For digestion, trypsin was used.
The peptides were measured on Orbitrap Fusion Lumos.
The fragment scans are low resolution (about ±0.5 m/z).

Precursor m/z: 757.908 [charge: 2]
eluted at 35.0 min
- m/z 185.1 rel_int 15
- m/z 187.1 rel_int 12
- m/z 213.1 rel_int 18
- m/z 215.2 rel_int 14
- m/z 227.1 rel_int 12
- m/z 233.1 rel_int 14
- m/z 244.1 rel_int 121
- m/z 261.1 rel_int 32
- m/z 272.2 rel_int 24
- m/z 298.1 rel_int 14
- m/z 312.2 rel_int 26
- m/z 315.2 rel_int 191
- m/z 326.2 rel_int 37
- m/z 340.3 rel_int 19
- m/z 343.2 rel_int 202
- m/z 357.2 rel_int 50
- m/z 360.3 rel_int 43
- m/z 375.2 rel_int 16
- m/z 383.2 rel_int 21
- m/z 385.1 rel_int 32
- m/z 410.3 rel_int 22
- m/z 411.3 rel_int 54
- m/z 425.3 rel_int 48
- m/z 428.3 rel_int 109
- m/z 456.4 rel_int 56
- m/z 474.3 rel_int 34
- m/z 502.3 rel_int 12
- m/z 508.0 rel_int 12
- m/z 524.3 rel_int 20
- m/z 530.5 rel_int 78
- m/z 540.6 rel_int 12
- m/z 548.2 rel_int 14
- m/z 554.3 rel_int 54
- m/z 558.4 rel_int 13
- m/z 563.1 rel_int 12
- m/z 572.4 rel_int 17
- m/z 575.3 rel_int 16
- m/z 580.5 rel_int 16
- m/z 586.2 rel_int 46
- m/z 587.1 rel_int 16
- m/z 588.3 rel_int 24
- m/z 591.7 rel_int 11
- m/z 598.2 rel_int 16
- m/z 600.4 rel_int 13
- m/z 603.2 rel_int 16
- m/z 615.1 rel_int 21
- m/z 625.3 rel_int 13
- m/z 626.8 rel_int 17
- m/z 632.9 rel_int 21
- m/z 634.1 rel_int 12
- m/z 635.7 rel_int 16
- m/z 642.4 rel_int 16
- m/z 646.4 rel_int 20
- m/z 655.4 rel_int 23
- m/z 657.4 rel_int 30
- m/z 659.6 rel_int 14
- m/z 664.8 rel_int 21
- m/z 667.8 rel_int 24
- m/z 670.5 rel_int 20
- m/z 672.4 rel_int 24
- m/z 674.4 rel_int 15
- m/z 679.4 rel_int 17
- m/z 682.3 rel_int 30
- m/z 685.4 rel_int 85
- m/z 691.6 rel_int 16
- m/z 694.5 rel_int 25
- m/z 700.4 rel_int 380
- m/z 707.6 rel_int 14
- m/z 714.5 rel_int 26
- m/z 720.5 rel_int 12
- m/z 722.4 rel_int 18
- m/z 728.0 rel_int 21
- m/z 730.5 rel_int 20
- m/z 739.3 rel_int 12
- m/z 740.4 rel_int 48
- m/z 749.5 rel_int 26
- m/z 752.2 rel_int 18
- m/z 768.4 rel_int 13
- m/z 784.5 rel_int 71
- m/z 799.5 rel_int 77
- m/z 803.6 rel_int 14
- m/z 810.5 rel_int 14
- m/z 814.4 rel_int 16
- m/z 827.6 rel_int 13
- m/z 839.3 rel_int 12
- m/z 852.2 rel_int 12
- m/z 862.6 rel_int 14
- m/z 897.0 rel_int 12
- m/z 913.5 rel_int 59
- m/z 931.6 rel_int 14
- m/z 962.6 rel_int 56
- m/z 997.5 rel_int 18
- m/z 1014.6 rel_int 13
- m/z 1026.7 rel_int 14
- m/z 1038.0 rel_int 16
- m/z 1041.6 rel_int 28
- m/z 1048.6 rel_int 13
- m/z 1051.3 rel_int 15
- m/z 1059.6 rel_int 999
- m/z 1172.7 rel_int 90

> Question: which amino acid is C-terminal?
K, lysine.

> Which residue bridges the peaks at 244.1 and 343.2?
Observed 99.1, residue mass 99.1, matched to valine (V).

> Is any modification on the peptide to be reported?
No, none to report.

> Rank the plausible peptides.
AGDVIPYVPEVVEK (confident)

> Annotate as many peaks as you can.
  1059.6 y9
  700.4 y6
  343.2 b4
  315.2 a4
  244.1 b3
  428.3 a5
  1172.7 y10
  530.5 y9^2
  799.5 y7
  962.6 y8
  357.2 y3-H2O
  326.2 b4-NH3
  474.3 y4

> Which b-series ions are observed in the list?
b3 and b4.

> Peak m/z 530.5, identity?
m/z 530.5: y9^2, the last 9 residues (PYVPEVVEK), charge 2+.

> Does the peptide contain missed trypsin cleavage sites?
None present.

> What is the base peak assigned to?
You are looking at y9 at m/z 1059.6, which corresponds to the last 9 residues (PYVPEVVEK), charge 1+.